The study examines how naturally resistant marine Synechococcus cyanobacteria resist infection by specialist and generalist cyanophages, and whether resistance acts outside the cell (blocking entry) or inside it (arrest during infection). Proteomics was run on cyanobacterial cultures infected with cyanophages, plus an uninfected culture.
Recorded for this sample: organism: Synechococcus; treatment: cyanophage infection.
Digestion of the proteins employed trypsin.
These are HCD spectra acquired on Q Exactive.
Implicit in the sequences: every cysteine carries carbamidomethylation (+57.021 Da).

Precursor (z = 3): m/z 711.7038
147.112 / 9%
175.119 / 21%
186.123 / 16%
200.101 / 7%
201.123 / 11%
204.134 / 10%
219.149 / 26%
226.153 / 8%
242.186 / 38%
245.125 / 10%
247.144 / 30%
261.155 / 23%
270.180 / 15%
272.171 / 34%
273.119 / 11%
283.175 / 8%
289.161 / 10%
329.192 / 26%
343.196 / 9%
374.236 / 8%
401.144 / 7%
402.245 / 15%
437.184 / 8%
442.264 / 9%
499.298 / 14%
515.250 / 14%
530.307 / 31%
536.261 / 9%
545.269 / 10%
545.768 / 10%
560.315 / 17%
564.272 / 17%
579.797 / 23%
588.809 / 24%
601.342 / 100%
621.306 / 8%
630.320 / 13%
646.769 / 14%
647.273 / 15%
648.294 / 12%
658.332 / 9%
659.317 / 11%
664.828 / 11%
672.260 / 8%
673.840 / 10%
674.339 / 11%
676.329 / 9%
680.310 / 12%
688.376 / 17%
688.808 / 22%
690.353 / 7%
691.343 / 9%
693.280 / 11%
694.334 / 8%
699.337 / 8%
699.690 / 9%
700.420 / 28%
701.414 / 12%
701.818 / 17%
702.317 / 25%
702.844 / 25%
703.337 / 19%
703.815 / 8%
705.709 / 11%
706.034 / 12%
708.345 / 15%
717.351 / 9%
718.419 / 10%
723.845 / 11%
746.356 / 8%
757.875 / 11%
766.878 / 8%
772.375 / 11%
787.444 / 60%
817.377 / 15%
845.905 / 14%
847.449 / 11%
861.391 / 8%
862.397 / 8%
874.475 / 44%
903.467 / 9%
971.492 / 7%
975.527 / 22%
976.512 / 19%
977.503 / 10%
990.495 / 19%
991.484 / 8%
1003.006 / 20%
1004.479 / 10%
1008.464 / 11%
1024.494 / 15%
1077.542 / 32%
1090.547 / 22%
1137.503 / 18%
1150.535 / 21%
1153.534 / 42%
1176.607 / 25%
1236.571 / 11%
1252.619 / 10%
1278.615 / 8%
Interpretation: KPGKPM[Oxidation]LSSTDTSSVAQLNR
Conf.: 99%
Close rivals: none
Modifications: oxidation on M6 | Chemical formula: C88H153N27O32S | Calculated mass: 2132.0896 Da | Precursor mass error: +0.0 ppm | Intensity explained: 35% | Bond coverage: 14 of 19 | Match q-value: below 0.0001 | Order not fixed by the main ion series: K4-S8, S9-T10
Fragment annotation:
175.12  y1
226.15  b2
283.18  b3
289.16  y2
402.25  y3
530.31  y4
545.77  y10(2+)
579.80  b11(2+)
601.34  y5
621.31  b12-H2O(2+)
630.32  b12(2+)
664.83  b13-H2O(2+)
673.84  b13(2+)
674.34  y13-H2O(2+)
700.42  y6
705.71  prec-H2O(3+)
706.03  prec-NH3(3+)
708.35  b14-H2O(2+)
717.35  b14(2+)
757.88  b15-H2O(2+)
766.88  b15(2+)
787.44  y7
874.48  y8
971.49  b19-NH3(2+)
975.53  y9
1003.01  y19(2+)
1090.55  y10
1278.62  y12